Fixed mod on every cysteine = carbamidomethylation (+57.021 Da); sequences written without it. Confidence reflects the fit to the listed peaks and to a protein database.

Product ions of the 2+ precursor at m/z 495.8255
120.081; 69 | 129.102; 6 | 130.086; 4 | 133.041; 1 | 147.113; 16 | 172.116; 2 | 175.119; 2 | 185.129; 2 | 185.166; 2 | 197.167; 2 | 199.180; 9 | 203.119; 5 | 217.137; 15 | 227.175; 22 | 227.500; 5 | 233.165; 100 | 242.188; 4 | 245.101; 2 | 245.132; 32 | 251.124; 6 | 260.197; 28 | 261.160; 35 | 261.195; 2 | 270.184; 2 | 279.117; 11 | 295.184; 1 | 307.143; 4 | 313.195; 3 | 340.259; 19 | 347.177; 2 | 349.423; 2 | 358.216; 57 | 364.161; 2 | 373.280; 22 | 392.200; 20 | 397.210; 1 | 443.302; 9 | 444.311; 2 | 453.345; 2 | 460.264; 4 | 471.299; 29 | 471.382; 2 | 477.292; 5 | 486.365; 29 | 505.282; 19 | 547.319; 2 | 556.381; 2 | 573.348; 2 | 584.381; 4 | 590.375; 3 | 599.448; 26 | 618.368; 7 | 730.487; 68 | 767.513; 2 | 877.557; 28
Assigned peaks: immonium F (120.081), y1-H2O (129.102), y1-NH3 (130.086), y1 (147.113), int(IL-CO) (199.180), int(MI-CO) (217.137), int(IL) (227.175), a2 (233.165), y2-H2O (242.188), int(MI) (245.132), y2 (260.197), b2 (261.160), int(FM) (279.117), int(ILL) (340.259), int(MIL) (358.216), y3 (373.280), b3 (392.200), int(ILLL) (453.345), int(MILL) (471.299), a4 (477.292), y4 (486.365), b4 (505.282), a5 (590.375), y5 (599.448), b5 (618.368), y6 (730.487), y7 (877.557)
Rank 1: LFMILLLK (confidence 0.99)
Mods: none; Share of listed intensity explained: 90%; Bond coverage: 7 of 7; From protein: Chloride intracellular channel protein 3 (CLIC3, A6QL90); Position in protein: 29-36; Protein's organism: Bos taurus; Precursor neutral mass: 989.636 Da; Stretches of unproven order: none

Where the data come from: Sample organism: Bos taurus. Recorded for this sample: strain: Holstein; material: rumen epithelium. The digesting enzyme was trypsin. MS2 spectra: HCD, acquired on Q Exactive HF.